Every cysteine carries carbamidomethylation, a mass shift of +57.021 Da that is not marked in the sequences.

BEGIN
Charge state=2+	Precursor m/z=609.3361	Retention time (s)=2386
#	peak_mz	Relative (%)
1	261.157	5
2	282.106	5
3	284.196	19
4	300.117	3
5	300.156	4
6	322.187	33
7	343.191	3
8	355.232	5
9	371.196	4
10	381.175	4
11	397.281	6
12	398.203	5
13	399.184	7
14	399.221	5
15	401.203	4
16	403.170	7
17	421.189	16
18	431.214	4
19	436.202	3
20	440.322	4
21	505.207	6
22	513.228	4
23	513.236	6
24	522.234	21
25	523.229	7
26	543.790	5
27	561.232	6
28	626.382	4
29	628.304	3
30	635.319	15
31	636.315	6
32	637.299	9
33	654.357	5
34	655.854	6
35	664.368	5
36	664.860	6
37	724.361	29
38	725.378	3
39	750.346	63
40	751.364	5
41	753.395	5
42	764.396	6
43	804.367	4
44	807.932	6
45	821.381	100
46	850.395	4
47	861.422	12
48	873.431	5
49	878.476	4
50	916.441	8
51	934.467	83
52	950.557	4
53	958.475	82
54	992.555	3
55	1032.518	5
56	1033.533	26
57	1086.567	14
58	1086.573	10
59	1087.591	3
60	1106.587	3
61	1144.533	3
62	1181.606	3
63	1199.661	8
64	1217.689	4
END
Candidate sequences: {"ALVLADITCNK": "almost certain, 99%"}
Mods: only the fixed ones | Precursor error: +7.5 ppm | Backbone bonds with an ion: 8 of 10 | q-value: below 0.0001 | Protein's organism: Chryseobacterium nematophagum | Precursor neutral mass: 1216.658 Da
Peak assignments: y2 261.157, b3 284.196, int. LAD 300.156, b4 397.281, int. VLAD 399.221, int. ADIT 401.203, y3 421.189, y4-NH3 505.207, y4 522.234, y5 635.319, y6 750.346, y7 821.381, y8 934.467, y9 1033.533

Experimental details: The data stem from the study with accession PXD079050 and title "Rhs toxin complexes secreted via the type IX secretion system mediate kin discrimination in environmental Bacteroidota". The sample was taken from Chryseobacterium nematophagum. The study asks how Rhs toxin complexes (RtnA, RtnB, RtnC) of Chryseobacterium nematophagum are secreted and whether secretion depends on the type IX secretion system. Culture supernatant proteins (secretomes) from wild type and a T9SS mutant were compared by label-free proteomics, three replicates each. Recorded for this sample: material: culture supernatant (secreted proteins); time: overnight culture; extract: TCA precipitation. Digested with trypsin. Run on timsTOF HT.